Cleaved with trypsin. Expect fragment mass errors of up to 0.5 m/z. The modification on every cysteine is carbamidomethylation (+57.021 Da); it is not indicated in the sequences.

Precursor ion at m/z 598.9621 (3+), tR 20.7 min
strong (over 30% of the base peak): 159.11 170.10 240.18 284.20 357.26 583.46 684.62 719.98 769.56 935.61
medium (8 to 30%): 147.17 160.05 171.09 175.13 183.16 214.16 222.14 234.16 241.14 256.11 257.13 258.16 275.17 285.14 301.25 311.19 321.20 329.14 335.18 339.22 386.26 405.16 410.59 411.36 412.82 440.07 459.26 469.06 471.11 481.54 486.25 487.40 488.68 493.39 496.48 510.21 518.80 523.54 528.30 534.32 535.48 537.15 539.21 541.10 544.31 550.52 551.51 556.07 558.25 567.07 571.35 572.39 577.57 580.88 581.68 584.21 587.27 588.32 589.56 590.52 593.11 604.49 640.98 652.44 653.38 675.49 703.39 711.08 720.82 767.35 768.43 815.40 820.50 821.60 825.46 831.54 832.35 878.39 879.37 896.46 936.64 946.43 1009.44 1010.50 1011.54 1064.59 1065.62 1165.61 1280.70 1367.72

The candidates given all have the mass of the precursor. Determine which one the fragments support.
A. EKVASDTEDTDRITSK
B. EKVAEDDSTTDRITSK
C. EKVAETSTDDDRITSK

The answer is EKVASDTEDTDRITSK, option A. A count of matched b and y ions gives 21 for A, 15 for B and 13 for C.

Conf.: very high, 99%
Annotation: 719.98 (y13++); 240.18 (b2-H2O); 684.62 (y12++); 769.56 (y14++); 583.46 (y10++); 935.61 (y8); 357.26 (b3); 820.50 (y7); 258.16 (b2); 147.17 (y1); 339.22 (b3-H2O); 1064.59 (y9); 1165.61 (y10); 640.98 (y11++); 234.16 (y2); 1367.72 (y12); 604.49 (y5); 703.39 (a7); 1280.70 (y11); 821.60 (y7 13C); 335.18 (y3); 593.11 (parent-H2O+++); 1065.62 (y9 13C); 936.64 (y8 13C)